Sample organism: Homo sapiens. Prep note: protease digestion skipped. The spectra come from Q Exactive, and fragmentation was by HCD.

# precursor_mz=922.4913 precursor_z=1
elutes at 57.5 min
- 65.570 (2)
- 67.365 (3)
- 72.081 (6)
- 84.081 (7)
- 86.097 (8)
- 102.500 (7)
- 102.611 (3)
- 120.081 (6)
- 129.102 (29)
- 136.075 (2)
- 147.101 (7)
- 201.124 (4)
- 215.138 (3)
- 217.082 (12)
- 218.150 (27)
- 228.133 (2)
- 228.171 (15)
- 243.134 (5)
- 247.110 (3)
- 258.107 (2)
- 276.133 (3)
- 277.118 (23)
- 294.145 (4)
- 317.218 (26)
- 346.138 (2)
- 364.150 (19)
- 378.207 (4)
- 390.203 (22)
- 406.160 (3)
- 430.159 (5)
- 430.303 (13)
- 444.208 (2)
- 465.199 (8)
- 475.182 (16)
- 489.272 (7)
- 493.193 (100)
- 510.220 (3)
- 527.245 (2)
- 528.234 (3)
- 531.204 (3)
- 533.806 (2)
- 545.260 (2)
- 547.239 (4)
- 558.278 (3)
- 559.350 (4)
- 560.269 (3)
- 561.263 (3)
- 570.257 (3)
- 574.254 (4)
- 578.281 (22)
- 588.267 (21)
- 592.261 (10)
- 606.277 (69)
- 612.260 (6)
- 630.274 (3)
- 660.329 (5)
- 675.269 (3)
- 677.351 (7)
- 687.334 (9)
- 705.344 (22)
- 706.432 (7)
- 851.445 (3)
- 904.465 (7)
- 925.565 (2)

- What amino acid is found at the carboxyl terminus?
  Alanine, symbol A.

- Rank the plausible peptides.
  SEFEIVKA
How sure: firm, 99%

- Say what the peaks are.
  {"immonium V": 72.08, "immonium K-NH3": 84.08, "immonium L/I": 86.10, "immonium F": 120.08, "int. EI-CO": 215.14, "b2": 217.08, "y2": 218.15, "int. VK": 228.17, "int. EI": 243.13, "int. EF": 277.12, "y3": 317.22, "b3": 364.15, "int. FEI": 390.20, "int. EFE": 406.16, "y4": 430.30, "a4": 465.20, "b4-H2O": 475.18, "int. FEIV": 489.27, "b4": 493.19, "y5": 559.35, "a5": 578.28, "b5-H2O": 588.27, "b5": 606.28, "a6": 677.35, "b6-H2O": 687.33, "b6": 705.34}